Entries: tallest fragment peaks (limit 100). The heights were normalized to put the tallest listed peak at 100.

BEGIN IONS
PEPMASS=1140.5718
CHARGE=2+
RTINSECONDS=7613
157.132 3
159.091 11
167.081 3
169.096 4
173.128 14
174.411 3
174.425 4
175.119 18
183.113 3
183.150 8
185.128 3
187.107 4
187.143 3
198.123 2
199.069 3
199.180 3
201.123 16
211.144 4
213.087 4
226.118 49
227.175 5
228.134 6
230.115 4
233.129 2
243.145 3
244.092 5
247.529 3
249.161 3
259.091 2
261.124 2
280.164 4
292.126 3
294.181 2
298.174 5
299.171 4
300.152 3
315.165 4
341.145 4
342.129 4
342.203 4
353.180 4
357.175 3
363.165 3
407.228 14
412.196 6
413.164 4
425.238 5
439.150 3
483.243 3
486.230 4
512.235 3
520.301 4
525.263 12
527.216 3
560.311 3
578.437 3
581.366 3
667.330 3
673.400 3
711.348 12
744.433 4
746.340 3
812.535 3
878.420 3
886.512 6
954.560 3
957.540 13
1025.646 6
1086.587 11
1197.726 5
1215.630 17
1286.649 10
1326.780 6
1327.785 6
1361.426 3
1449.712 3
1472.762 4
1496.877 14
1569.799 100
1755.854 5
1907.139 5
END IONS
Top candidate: ALDPQWPWAEEAAAALANLSR (99%)
Modifications: none
Elemental formula: C103H154N28O31
Calculated monoisotopic mass: 2279.1335 Da
Matched intensity: 62%
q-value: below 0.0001
Protein: Protein HGH1 homolog (HGH1, Q9BTY7)
Precursor neutral mass: 2279.129 Da
Stretches of unproven order: A1-L2, P4-Q5, A17-S20
Labelled peaks: 175.119 is y(1), 560.311 is y(5), 673.400 is y(6), 744.433 is y(7), 886.512 is y(9), 957.540 is y(10), 1086.587 is y(11), 1215.630 is y(12), 1286.649 is y(13), 1472.762 is y(14), 1569.799 is y(15), 1755.854 is y(16), 185.128 is b(2), 300.152 is b(3), 525.263 is b(5), 711.348 is b(6), 157.132 is a(2), 173.128 is int(LS-CO), 183.113 is int(LS-H2O), 198.123 is int(PQ-CO), 201.123 is int(LS), 213.087 is int(DP), 226.118 is int(PQ), 228.134 is int(NL), 259.091 is int(EE), 299.171 is int(LAN), 315.165 is int(NLS), 341.145 is int(DPQ), 412.196 is int(PQW), 159.091 is immonium W

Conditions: Sampled organism(s): Homo sapiens. Recorded for this sample: strain: VM-CUB-1; material: cultured cells; genotype: HDAC5 overexpression (lentiviral); health: urothelial carcinoma; medium: DMEM GlutaMAX with 10% fetal calf serum. Digest: trypsin. Spectra were recorded on Q Exactive using HCD fragmentation.